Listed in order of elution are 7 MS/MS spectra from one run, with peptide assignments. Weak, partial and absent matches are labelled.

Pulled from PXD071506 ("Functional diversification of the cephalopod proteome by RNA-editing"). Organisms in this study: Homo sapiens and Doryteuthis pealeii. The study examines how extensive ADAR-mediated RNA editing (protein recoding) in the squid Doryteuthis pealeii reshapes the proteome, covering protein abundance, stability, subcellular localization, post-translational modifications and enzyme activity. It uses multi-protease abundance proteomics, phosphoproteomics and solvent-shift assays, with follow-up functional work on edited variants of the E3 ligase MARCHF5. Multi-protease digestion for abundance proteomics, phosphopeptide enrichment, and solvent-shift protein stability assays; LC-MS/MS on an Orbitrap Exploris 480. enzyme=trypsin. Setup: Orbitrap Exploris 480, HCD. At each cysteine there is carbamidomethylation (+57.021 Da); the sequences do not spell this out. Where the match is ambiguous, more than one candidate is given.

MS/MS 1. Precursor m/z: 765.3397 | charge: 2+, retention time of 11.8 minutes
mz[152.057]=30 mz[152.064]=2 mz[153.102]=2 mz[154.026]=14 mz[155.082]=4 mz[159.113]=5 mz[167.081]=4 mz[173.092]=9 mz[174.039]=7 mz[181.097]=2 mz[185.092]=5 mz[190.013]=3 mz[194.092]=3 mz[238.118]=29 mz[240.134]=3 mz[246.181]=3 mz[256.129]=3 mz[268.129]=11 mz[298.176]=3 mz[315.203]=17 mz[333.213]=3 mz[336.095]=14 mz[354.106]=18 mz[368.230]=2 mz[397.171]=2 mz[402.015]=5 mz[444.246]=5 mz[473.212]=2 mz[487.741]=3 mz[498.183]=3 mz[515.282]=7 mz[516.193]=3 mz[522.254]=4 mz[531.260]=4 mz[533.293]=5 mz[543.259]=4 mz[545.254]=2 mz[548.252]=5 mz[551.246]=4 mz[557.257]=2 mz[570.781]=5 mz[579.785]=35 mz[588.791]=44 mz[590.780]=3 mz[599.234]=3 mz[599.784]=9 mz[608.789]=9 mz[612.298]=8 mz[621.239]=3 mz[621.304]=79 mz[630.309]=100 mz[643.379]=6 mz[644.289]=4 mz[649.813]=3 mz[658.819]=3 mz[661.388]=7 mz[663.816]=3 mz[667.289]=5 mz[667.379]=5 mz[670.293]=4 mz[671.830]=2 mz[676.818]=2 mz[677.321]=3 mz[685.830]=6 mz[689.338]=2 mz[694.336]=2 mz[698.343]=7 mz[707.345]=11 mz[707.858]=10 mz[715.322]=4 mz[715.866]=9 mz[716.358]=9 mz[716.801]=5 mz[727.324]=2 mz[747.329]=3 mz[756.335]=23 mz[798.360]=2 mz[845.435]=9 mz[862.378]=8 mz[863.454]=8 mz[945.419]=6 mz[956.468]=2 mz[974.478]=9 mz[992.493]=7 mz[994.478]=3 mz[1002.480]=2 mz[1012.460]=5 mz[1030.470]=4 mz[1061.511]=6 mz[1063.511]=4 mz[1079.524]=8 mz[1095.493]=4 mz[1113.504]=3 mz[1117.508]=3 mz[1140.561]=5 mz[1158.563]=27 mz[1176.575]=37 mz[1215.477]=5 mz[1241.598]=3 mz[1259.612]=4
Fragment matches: 155.082 = b2-H2O, 167.081 = PS-H2O internal, 173.092 = b2, 185.092 = PS internal, 246.181 = y2, 256.129 = b3-H3PO4, 315.203 = y3-H2O, 333.213 = y3, 336.095 = b3-H2O, 354.106 = b3, 444.246 = y4-H2O, 487.741 = y9-H2O^2+, 515.282 = y5-H2O, 516.193 = PSESD internal, 531.260 = y10-H2O^2+, 533.293 = y5, 579.785 = y11-H2O^2+, 588.791 = y11^2+, 599.234 = b11^2+, 630.309 = y12-H3PO4^2+, 643.379 = y6-H2O, 644.289 = PSESDK internal, 661.388 = y6, 670.293 = y12-H2O^2+, 716.358 = precursor-H3PO4^2+, 756.335 = precursor-H2O^2+, 845.435 = y8-H2O, 863.454 = y8, 974.478 = y9-H2O, 992.493 = y9, 1061.511 = y10-H2O, 1079.524 = y10, 1158.563 = y11-H2O, 1176.575 = y11, 1259.612 = y12-H3PO4
First choice: ATT[Phospho]PSESDKAESVK
Assignment confidence: 99%
Formula: C59H101N16O29P
Precursor error: -0.6 ppm
Bonds covered: 9 of 13
From protein: Neurofilament protein (NF220, Q25388)

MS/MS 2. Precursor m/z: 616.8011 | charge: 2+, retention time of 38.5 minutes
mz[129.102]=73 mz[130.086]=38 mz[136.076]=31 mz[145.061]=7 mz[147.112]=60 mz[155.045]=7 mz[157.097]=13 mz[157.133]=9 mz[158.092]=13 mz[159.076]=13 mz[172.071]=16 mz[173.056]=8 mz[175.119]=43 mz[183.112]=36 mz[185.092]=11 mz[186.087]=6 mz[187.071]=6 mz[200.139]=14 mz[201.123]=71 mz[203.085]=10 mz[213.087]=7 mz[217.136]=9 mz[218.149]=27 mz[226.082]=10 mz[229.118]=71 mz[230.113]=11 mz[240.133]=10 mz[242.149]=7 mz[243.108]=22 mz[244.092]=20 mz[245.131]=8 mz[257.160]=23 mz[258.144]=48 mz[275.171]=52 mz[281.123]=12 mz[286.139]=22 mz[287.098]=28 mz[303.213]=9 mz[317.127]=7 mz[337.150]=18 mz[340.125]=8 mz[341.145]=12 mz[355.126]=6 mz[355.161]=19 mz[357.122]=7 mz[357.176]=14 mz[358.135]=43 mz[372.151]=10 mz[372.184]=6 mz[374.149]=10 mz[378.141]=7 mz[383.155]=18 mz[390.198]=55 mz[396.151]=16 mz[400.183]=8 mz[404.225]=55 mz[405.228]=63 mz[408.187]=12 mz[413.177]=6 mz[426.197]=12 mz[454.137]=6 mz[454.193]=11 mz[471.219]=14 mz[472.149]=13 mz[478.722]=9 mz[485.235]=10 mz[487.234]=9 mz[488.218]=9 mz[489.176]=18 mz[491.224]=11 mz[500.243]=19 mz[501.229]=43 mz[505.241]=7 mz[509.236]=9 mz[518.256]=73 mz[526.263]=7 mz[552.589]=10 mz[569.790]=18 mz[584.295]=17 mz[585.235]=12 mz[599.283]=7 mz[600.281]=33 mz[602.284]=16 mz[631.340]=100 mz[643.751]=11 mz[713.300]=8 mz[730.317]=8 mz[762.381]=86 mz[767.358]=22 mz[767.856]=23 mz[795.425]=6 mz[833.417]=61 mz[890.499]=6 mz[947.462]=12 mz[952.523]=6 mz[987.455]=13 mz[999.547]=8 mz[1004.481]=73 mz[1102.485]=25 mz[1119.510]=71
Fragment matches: 129.102 = y1-H2O, 130.086 = y1-NH3, 145.061 = DG-CO internal, 147.112 = y1, 158.092 = NA-CO internal, 172.071 = GN internal, 173.056 = DG internal, 186.087 = NA internal, 201.123 = a2, 203.085 = AM internal, 217.136 = MI-CO internal, 229.118 = b2, 242.149 = IQ internal, 243.108 = GNA internal, 244.092 = QD internal, 245.131 = MI internal, 257.160 = y2-H2O, 258.144 = a3, 275.171 = y2, 286.139 = b3, 287.098 = DGN internal, 317.127 = NAM internal, 357.176 = IQD internal, 358.135 = DGNA internal, 372.151 = QDQ internal, 372.184 = y3-H2O, 374.149 = GNAM internal, 383.155 = b4-NH3, 390.198 = y3, 400.183 = b4, 454.193 = b5-NH3, 471.219 = b5, 485.235 = IQDQ internal, 488.218 = MIQD internal, 500.243 = y4-H2O, 501.229 = y4-NH3, 518.256 = y4, 585.235 = b6-NH3, 631.340 = y5, 762.381 = y6, 833.417 = y7, 947.462 = y8, 987.455 = y9-NH3, 1004.481 = y9, 1102.485 = y10-NH3, 1119.510 = y10
First choice: IDGNAMIQDQK
Assignment confidence: 99%
Formula: C50H85N15O19S
Precursor error: +0.8 ppm
Bonds covered: 10 of 10
From protein: Sodium/calcium exchanger regulatory protein 1 (C4N147)

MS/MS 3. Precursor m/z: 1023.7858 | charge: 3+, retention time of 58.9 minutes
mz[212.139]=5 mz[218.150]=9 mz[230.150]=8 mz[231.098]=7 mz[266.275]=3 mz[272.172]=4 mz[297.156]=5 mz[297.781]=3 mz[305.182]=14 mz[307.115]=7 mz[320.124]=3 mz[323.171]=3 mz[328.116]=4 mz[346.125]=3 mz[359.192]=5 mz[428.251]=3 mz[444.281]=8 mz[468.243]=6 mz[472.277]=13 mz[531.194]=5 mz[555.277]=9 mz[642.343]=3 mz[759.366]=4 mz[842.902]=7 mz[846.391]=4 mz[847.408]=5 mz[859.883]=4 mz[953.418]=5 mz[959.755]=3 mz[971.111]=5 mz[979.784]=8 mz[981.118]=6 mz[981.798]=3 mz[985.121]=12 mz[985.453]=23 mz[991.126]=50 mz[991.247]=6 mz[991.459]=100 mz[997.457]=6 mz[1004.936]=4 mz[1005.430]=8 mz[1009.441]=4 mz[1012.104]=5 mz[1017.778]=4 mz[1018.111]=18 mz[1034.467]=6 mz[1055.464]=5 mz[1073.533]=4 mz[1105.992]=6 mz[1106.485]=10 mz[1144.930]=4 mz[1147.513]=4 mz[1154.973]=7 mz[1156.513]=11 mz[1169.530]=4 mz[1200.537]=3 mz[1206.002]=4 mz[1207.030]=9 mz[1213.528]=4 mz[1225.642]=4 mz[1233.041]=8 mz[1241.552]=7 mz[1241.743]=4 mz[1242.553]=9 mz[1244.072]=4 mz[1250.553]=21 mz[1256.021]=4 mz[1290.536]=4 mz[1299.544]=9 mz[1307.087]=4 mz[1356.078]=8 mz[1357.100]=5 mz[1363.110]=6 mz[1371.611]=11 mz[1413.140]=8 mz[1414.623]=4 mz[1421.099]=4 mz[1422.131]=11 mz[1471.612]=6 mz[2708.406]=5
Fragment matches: 212.139 = b2-H2O, 218.150 = y2, 230.150 = b2, 231.098 = TE internal, 305.182 = y3, 359.192 = b3, 444.281 = a4, 468.243 = y4, 472.277 = b4, 555.277 = y5, 642.343 = b6-H2O, 759.366 = y7, 842.902 = b15^2+, 846.391 = y8, 991.126 = precursor-H3PO4^3+, 991.459 = precursor-H3PO4^3+ iso1, 1004.936 = y19-H3PO4^2+, 1005.430 = y19-H3PO4^2+ iso1, 1009.441 = b18-H2O^2+, 1017.778 = precursor-H2O^3+, 1018.111 = precursor-NH3^3+, 1034.467 = y10, 1055.464 = y20-H3PO4^2+, 1105.992 = y21-H3PO4^2+, 1106.485 = y21-H3PO4^2+ iso1, 1154.973 = y21^2+, 1156.513 = y22-H3PO4^2+, 1207.030 = y23-H3PO4^2+, 1250.553 = y24-H3PO4^2+, 1256.021 = y23^2+, 1290.536 = y24-H2O^2+, 1299.544 = y24^2+, 1307.087 = y25-H3PO4^2+, 1356.078 = y25^2+, 1371.611 = y26-H3PO4^2+, 1413.140 = b27-H3PO4^2+, 1422.131 = y27-H3PO4^2+
First choice: KTEISTTTTYEGESRPSS[Phospho]GMSGFSYSAK
Assignment confidence: 60%
Lower-ranked matches: KTEISTTTTYEGESRPS[Phospho]SGMSGFSYSAK (35%)
Localization is not certain.

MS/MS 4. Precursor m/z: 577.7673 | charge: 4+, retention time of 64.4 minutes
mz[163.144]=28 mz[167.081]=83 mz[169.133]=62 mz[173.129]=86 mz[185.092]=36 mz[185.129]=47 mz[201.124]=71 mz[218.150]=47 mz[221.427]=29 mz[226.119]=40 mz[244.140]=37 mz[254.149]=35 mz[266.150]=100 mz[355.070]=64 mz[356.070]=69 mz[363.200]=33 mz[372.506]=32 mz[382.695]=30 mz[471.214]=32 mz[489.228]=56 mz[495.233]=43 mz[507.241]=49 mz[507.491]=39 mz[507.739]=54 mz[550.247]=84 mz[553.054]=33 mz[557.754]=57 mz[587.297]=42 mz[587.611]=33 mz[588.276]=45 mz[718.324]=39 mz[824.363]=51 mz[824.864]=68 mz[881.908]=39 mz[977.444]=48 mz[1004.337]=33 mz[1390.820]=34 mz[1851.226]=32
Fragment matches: 185.129 = b2, 244.140 = y2-H2O, 254.149 = b3-H3PO4, 363.200 = y3, 489.228 = y9^2+, 557.754 = y10^2+, 587.297 = y5, 587.611 = y16^3+, 718.324 = y6, 824.363 = y15^2+, 824.864 = y15^2+ iso1, 977.444 = y9
First choice: ALS[Phospho]PVLSEMSVHSTAMSHTSR
Assignment confidence: 85%
Lower-ranked matches: another sequence or form (15%)
Formula: C92H155N28O35PS2
Precursor error: +0.5 ppm
Bonds covered: 8 of 20
From protein: Neurofilament protein (NF220, Q25388)

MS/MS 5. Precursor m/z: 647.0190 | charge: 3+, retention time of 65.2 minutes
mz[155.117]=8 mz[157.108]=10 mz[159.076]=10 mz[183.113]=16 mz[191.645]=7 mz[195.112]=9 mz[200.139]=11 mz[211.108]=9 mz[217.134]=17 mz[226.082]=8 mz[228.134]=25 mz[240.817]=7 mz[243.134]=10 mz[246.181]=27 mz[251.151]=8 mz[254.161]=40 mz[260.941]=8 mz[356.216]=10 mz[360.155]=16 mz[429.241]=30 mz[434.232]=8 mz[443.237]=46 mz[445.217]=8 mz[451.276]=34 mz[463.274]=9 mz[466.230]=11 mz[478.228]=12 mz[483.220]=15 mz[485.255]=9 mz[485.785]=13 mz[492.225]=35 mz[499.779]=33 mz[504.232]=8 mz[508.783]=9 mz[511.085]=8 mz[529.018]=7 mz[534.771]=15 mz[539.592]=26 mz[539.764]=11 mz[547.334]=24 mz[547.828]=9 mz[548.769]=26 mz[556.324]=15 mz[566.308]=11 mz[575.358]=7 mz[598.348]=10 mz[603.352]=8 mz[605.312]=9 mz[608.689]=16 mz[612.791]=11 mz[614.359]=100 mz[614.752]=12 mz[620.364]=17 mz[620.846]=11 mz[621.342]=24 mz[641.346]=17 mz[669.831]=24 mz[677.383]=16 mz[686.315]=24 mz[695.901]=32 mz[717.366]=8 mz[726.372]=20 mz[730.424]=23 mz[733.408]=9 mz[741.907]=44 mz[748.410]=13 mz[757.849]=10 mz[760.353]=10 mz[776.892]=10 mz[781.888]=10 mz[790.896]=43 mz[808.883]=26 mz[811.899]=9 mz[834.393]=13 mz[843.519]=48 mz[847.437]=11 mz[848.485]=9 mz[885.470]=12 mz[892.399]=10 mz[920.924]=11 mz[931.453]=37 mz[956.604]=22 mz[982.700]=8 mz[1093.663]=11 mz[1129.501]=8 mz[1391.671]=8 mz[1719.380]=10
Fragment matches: 243.134 = LE internal, 246.181 = y2, 251.151 = HL internal, 254.161 = b2, 356.216 = LLE internal, 443.237 = b8-H3PO4^2+, 451.276 = b4-H3PO4, 483.220 = b8-H2O^2+, 492.225 = b8^2+, 499.779 = b9-H3PO4^2+, 539.764 = b9-H2O^2+, 547.334 = y9^2+, 548.769 = b9^2+, 556.324 = b10-H3PO4^2+, 605.312 = b10^2+, 614.359 = precursor-H3PO4^3+, 620.846 = b11-H3PO4^2+, 641.346 = precursor-NH3^3+, 669.831 = b11^2+, 677.383 = b12-H3PO4^2+, 695.901 = y12^2+, 717.366 = b12-H2O^2+, 726.372 = b12^2+, 741.907 = b13-H3PO4^2+, 748.410 = b7-H3PO4, 781.888 = b13-H2O^2+, 790.896 = b13^2+, 843.519 = y7, 847.437 = b14^2+, 885.470 = b8-H3PO4, 956.604 = y8, 1093.663 = y9
First choice: RPKS[Phospho]PAEHLLEIELVK
Assignment confidence: 99%
Formula: C84H144N23O27P
Precursor error: +0.6 ppm
Bonds covered: 10 of 15
From protein: Discs large (Dlg, A0A8E6P5C4)

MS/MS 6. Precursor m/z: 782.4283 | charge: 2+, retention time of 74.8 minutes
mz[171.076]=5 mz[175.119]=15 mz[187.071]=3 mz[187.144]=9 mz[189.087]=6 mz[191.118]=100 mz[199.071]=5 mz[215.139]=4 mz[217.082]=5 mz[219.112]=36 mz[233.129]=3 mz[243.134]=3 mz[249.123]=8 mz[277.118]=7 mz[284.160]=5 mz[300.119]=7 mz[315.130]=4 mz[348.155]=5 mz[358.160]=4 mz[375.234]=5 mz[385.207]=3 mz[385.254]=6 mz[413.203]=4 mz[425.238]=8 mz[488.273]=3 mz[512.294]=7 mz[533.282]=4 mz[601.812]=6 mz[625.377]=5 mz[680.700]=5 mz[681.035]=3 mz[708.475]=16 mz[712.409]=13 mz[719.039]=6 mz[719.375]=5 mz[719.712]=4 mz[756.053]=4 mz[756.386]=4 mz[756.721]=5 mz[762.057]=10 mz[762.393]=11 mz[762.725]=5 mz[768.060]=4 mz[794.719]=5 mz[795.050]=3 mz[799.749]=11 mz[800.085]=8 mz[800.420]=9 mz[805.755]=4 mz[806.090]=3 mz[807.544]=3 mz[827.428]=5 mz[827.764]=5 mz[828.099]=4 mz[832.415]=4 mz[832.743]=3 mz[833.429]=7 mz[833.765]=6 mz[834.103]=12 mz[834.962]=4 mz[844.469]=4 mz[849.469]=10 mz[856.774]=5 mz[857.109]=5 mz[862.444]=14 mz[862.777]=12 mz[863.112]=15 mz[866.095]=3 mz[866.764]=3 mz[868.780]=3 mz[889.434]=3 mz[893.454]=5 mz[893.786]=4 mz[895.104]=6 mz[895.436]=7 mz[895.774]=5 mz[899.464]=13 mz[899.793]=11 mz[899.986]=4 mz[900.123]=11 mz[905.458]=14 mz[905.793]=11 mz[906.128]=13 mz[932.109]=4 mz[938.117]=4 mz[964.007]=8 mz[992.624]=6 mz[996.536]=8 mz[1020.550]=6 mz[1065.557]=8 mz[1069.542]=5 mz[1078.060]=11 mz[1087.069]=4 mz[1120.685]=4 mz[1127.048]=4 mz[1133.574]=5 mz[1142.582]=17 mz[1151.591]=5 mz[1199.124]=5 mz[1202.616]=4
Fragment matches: 175.119 = y1, 187.071 = b2, 315.130 = b3, 385.254 = y3, 708.475 = y6, 807.544 = y7, 992.624 = y9, 1120.685 = y10
First choice: DAQEQGQVPILPIR
Assignment confidence: 90%
Formula: C68H114N20O22
Precursor error: +0.3 ppm
Bonds covered: 8 of 13

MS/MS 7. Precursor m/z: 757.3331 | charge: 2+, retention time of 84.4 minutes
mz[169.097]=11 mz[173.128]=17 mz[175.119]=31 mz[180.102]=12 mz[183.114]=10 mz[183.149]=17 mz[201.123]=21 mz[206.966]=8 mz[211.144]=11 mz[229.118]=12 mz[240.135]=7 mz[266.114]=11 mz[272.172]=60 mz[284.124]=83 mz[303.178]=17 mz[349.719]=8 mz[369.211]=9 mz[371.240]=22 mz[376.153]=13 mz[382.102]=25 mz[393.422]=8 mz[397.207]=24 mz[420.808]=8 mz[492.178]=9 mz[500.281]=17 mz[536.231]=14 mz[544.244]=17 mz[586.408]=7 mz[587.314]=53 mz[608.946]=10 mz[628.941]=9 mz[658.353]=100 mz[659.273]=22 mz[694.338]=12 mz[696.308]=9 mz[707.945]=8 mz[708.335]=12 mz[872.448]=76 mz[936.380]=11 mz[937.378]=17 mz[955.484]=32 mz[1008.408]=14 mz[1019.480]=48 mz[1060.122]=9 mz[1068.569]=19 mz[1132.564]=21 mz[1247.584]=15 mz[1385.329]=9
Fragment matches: 169.097 = b2-H3PO4, 175.119 = y1, 201.123 = DL-CO internal, 229.118 = DL internal, 272.172 = y2, 284.124 = b3-H3PO4, 371.240 = y3, 376.153 = DLM[Oxidation] internal, 382.102 = b3, 397.207 = b4-H3PO4, 500.281 = y4, 544.244 = b5-H3PO4, 587.314 = y5, 658.353 = y6, 659.273 = b6-H3PO4, 872.448 = y8, 955.484 = y9-CH4SO, 1019.480 = y9, 1068.569 = y10-CH4SO, 1132.564 = y10, 1247.584 = y11
First choice: S[Phospho]VDLM[Oxidation]DVASEVPR
Assignment confidence: 99%
Formula: C59H101N16O26PS
Precursor error: -1.0 ppm
Bonds covered: 10 of 12
From protein: Kv2 voltage-gated potassium channel (O18476)